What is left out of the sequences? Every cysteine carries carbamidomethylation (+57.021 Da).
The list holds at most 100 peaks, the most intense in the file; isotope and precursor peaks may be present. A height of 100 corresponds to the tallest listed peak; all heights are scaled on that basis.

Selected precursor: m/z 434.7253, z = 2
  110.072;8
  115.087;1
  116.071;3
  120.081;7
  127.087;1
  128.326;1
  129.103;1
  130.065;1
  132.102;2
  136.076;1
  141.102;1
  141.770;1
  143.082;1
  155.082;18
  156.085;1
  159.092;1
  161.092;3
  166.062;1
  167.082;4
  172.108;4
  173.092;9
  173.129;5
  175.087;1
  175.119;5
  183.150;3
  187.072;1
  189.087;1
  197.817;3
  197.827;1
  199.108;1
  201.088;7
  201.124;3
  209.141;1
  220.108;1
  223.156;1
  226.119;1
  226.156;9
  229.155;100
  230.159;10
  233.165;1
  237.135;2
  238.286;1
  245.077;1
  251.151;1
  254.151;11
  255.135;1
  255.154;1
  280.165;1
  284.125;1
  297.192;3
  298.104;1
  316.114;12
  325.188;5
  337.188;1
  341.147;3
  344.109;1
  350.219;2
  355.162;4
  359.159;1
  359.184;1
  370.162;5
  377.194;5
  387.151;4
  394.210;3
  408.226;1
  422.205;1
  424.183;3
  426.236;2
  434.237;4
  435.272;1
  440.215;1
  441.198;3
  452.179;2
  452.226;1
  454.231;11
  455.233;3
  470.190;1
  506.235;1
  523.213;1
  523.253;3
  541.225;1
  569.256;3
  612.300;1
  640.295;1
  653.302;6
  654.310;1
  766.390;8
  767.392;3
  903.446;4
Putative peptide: AEDAPGVPL 0.99
Modified residues: none
Monoisotopic mass: 867.4338 Da
Intensity explained: 54%
Taxon: Homo sapiens
Specificity: one end was not made by the enzyme
Order not fixed by the main ion series: A1-E2, P5-G6
Fragment ions: 127.087 internal-PG-CO, 132.102 y1, 155.082 internal-PG, 156.085 internal-PG 13C, 173.092 a2, 187.072 internal-DA, 201.088 b2, 226.119 internal-APG, 229.155 y2, 230.159 y2 13C, 245.077 internal-ED, 254.151 internal-PGV, 255.154 internal-PGV 13C, 284.125 internal-DAP, 298.104 b3-H2O, 316.114 b3, 325.188 internal-APGV, 341.147 internal-DAPG, 359.159 a4, 387.151 b4, 523.213 b6-H2O, 541.225 b6, 612.300 a7, 640.295 b7

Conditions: Source organism: Homo sapiens. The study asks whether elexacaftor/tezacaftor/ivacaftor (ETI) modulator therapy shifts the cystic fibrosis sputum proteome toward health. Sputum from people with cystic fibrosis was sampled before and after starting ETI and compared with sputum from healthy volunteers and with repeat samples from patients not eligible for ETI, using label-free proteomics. The sample: material: sputum. Peptides were produced with trypsin as the protease. Measured on Q Exactive HF.